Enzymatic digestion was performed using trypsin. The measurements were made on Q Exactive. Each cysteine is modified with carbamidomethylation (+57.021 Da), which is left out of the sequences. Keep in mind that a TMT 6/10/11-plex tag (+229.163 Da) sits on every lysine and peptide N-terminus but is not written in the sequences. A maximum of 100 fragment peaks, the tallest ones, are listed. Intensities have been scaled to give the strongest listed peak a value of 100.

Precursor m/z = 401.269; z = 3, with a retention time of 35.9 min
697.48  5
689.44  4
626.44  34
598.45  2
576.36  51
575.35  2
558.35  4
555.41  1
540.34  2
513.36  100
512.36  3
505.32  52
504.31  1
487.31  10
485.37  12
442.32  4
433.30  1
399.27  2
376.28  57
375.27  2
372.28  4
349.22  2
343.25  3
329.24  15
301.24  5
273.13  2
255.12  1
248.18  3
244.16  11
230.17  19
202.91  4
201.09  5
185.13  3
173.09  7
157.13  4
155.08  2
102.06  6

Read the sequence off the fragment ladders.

Precursor record: m/z 401.269 | charge 3+ | neutral mass 1200.785 Da.

The y-ion series, read from the C-terminus, with a start of 19.018 (water plus a proton):
y1 376.28: +357.26 = K(+229.16)
y2 505.32: +129.04 = E
y3 576.36: +71.04 = A
y4 689.44: +113.08 = L/I
Subtract the last y ion from the whole peptide (MH+): 512.35 = an open gap

Starting from a proton (1.007), the b series reads from the N-terminus:
b1 329.24: +328.23 = V with the terminal +229.16
b3 513.36: +184.12 = maybe A + L/I; order not shown
b4 626.44: +113.08 = L/I
b5 697.48: +71.04 = A
Subtracting water and the last b ion from MH+: 486.30 = maybe E + K(+229.16); order not shown

Reading, N- to C-terminus: V[gap 184.12]LAEK (unresolved stretches are given as masses). L stands for leucine or isoleucine, which have the same mass.

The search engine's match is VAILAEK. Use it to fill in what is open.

AI accounts for the 184.12 gap (calc. 184.121).
Whole peptide: calculated 1200.785 Da, measured 1200.785.

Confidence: high, 95%
Fragment assignments: imm. E (102.06) | internal-AI-CO (157.13) | internal-AE-CO (173.09) | internal-AI (185.13) | internal-AE (201.09) | whole tag (230.17) | y2-H2O^2 (244.16) | a1 (301.24) | b1 (329.24) | a2 (372.28) | y1 (376.28) | a3 (485.37) | y2-H2O (487.31) | y2 (505.32) | b3 (513.36) | y3-H2O (558.35) | y3 (576.36) | a4 (598.45) | b4 (626.44) | y4 (689.44) | b5 (697.48)